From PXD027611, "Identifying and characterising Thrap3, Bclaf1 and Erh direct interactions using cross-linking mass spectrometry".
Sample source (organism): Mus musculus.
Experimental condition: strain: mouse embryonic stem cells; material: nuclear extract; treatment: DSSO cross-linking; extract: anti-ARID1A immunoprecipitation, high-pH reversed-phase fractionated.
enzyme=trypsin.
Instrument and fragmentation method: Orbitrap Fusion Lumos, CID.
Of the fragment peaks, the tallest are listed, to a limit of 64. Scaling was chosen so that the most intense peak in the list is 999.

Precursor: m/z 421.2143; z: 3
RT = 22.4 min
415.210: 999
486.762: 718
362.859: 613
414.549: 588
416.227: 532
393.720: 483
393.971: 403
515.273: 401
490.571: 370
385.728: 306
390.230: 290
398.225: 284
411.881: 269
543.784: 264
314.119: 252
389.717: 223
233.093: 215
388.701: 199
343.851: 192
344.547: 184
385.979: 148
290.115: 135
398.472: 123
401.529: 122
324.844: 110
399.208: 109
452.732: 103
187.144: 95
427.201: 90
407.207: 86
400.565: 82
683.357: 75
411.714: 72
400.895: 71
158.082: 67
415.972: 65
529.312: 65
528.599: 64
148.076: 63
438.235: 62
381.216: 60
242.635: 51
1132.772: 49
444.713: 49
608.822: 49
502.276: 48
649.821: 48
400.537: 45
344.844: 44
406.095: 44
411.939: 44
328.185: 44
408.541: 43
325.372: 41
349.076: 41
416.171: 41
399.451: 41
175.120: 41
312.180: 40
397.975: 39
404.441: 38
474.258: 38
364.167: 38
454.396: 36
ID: (fo)-FGGPVHHQAQR (favoured, 70%)
Peak assignments:
415.210: parent-H2O³⁺
486.762: y8²⁺
362.859: y10³⁺
515.273: y9²⁺
543.784: y10²⁺
233.093: b2
388.701: y6²⁺
343.851: y9³⁺
290.115: b3
324.844: y8³⁺
148.076: a1
438.235: y7²⁺
444.713: b8²⁺
502.276: y4
175.120: y1